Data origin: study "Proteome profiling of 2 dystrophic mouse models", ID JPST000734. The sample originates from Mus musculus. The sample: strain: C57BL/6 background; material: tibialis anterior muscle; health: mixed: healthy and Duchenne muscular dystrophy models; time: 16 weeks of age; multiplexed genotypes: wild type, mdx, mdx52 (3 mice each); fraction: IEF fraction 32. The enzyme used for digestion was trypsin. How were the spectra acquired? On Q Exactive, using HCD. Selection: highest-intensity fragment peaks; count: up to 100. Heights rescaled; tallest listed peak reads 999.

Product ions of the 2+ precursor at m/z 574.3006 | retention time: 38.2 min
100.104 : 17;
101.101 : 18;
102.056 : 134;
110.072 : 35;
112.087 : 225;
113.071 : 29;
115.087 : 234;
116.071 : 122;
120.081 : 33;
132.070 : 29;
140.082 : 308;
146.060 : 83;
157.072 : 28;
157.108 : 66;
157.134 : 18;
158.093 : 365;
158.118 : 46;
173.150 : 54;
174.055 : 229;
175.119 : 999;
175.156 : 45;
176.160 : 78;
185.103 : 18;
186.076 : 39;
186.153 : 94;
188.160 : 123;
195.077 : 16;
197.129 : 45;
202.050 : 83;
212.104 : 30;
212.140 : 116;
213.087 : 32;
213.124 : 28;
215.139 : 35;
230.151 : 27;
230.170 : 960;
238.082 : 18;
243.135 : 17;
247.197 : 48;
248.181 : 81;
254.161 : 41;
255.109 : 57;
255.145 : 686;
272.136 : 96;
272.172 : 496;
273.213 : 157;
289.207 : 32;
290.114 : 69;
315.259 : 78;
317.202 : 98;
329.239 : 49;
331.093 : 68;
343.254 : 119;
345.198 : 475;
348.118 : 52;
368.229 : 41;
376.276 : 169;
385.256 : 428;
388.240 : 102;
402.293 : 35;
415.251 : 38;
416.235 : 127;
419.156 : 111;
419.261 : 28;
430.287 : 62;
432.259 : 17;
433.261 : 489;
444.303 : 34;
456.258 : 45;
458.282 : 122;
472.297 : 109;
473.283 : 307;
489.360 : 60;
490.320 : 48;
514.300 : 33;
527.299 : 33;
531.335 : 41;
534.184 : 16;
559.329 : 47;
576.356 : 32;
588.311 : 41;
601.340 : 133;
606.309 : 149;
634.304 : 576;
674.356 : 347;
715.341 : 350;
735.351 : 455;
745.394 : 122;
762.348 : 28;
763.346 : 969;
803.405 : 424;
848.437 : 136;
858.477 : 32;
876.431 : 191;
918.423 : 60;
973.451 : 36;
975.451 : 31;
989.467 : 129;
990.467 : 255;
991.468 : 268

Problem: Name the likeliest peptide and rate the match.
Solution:
- [+229.1629]-DAW[+31.9898]EIPR [90%]

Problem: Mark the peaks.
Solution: E immonium 102.06, R-17 immonium 112.09, y1-18 157.11, y1-17 158.09, y1 175.12, int(EI-28) 215.14, whole tag 230.17, int(EI) 243.14, y2-18 254.16, y2-17 255.15, y2 272.17, int(AW[+31.9898]) 290.11, a1 317.20, b1 345.20, int(W[+31.9898]E) 348.12, y3-17 368.23, y3 385.26, a2 388.24, b2 416.24, int(AW[+31.9898]E) 419.16, y4 514.30, a3 606.31, b3 634.30, y5-17 715.34, a4 735.35, b4 763.35, y6 803.41, a5 848.44, b5 876.43

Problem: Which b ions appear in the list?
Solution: b1, b2, b3, b4 and b5.